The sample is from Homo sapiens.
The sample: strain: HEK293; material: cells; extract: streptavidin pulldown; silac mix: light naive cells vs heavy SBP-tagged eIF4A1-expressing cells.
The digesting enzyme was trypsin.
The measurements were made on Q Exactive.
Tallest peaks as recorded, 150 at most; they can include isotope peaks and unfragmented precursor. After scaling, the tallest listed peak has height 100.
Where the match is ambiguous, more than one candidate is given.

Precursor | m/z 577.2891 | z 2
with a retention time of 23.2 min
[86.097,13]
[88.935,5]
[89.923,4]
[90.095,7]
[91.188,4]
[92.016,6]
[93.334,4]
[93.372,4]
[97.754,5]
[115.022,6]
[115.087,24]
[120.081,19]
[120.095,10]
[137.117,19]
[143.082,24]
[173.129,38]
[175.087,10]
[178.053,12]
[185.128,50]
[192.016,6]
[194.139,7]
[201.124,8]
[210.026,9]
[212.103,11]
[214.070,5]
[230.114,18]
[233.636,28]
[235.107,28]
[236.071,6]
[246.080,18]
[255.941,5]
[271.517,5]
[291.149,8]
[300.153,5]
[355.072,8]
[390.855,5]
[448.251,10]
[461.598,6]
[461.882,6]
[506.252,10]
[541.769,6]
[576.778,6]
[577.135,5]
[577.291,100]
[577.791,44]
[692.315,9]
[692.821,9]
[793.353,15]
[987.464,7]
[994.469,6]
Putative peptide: AASLTEDR(+10.01)DR(+10.01) [0.99]
Molecular formula: C32[13C]12H76N8[15N]8O19 | Monoisotopic mass: 1152.5638 Da | Precursor mass error: -0.1 ppm | Share of listed intensity explained: 48% | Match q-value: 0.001 | Neutral mass: 1152.564 Da | Order not shown by the fragments: L4-R8
Peaks accounted for: [(185.13, "y1"), (300.15, "y2"), (506.25, "y8²⁺"), (541.77, "y9²⁺"), (143.08, "b2"), (230.11, "b3"), (448.25, "y3-H2O"), (692.32, "y5-H2O"), (994.47, "y8-NH3"), (212.10, "b3-H2O"), (115.09, "a2"), (577.29, "p²⁺"), (86.10, "imm L/I"), (577.79, "p²⁺ iso1")]